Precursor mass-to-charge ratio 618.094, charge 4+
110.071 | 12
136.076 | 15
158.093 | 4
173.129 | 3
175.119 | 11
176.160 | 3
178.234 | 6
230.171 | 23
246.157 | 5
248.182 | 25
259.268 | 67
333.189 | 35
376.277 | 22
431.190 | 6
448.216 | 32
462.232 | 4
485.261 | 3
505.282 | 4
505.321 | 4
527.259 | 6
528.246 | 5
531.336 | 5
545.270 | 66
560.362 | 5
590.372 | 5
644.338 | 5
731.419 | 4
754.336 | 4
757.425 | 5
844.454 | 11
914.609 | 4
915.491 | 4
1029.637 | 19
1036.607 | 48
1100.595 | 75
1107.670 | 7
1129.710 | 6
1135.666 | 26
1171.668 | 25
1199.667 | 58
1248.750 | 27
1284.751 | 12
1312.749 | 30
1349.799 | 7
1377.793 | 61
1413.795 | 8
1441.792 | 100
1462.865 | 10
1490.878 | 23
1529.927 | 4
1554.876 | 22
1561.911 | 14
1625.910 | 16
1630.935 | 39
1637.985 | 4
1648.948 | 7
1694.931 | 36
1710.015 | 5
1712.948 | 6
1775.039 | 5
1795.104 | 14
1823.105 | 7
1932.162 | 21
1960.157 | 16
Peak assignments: {"1441.792": "b8", "1100.595": "b5", "545.270": "y5", "1377.793": "b8-CH4SO", "1199.667": "b6", "1694.931": "b11-H2O", "333.189": "y3", "448.216": "y4", "1312.749": "b7", "1248.750": "b7-CH4SO", "1135.666": "b6-CH4SO", "1171.668": "a6", "230.171": "tag ion", "1490.878": "b9-CH4SO", "1554.876": "b9", "1625.910": "b10", "1561.911": "b10-CH4SO", "110.071": "immonium H", "1284.751": "a7", "175.119": "y1", "844.454": "y8", "1413.795": "a8", "1648.948": "b11-CH4SO", "527.259": "y5-H2O", "431.190": "y4-NH3", "1712.948": "b11", "528.246": "y5-NH3", "757.425": "y7", "644.338": "y6", "158.093": "y1-NH3", "915.491": "y9"}
Rank 1: (+229.16)-M(+15.99)HNK(+229.16)DVIELASIVPN(+0.98)GTR, probability 95%
Backbone bonds with an ion: 12 of 17; Protein's organism: Bacillus subtilis; Measured neutral mass: 2468.347 Da; Order not fixed by the main ion series: M1-D5, G16-T17

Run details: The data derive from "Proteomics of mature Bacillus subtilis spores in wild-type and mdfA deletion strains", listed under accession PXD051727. This one is from Bacillus subtilis PY79. Conditions of this sample: strain: PY79; material: mature spores; extract: high pH reversed-phase peptide fraction; fraction: 4. The peptides result from digestion with trypsin. Acquired on Orbitrap Fusion.